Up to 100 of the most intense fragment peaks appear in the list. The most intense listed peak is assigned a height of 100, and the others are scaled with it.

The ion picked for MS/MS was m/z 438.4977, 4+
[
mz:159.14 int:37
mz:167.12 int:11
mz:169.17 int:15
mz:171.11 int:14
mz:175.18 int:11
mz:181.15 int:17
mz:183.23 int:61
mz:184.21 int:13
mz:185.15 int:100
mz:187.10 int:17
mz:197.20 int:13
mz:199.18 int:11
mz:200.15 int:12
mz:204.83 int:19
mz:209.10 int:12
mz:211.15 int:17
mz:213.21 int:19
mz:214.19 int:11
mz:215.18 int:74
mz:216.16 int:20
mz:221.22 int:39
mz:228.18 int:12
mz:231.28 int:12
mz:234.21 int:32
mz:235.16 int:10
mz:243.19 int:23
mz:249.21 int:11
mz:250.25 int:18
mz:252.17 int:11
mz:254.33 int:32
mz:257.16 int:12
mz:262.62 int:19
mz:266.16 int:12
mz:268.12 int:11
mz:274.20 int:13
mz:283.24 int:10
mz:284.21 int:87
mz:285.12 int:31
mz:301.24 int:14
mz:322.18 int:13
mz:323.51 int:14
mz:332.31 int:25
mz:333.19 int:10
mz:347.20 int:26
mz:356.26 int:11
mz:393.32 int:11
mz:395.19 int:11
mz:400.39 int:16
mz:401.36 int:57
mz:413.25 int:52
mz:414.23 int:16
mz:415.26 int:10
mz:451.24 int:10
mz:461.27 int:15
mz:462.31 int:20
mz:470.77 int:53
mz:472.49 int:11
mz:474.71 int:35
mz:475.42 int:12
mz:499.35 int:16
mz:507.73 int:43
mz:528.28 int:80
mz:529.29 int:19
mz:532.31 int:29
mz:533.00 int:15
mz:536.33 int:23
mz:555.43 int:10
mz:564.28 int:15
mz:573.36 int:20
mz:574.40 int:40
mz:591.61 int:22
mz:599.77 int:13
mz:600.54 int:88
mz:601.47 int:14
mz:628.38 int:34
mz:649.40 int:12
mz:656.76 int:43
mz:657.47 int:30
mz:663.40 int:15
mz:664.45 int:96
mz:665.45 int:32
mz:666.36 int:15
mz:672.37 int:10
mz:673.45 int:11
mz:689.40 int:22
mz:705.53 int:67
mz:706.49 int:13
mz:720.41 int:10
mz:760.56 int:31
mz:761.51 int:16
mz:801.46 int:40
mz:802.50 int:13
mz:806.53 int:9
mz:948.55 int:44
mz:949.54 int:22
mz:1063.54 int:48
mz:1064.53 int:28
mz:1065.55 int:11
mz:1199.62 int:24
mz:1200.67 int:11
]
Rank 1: VIEPLK[Label:13C(6)15N(2)]DFHK[Label:13C(6)15N(2)]DEVR[Label:13C(6)15N(4)] 99%
PTMs: a heavy SILAC label on K6, a heavy SILAC label on K10 and a heavy SILAC label on R14
Matched intensity: 45%
Cleavages seen: 12 of 13
Source protein: GMP synthase [glutamine-hydrolyzing] (GMPS, P49915)
Measured neutral mass: 1749.962 Da
Order not shown by the fragments: V1-I2
Assigned peaks:
y1 185.15
y5 664.45
y9++ 600.54
y2 284.21
y4 528.28
y11++ 705.53
y6++ 401.36
y11+++ 470.77
y3 413.25
y8 1063.54
y7 948.55
y10++ 656.76
y6 801.46
y7++ 474.71
y5 isotope 665.45
y8++ 532.31
y8 isotope 1064.53
y9 1199.62
y7 isotope 949.54
y4 isotope 529.29
b2 213.21
y3 isotope 414.23
y6 isotope 802.50
y2-H2O 266.16
y1-H2O 167.12
y9 isotope 1200.67

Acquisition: Taxonomy: Homo sapiens. Acquired on Orbitrap Fusion. Fragment tolerance: 0.5 m/z.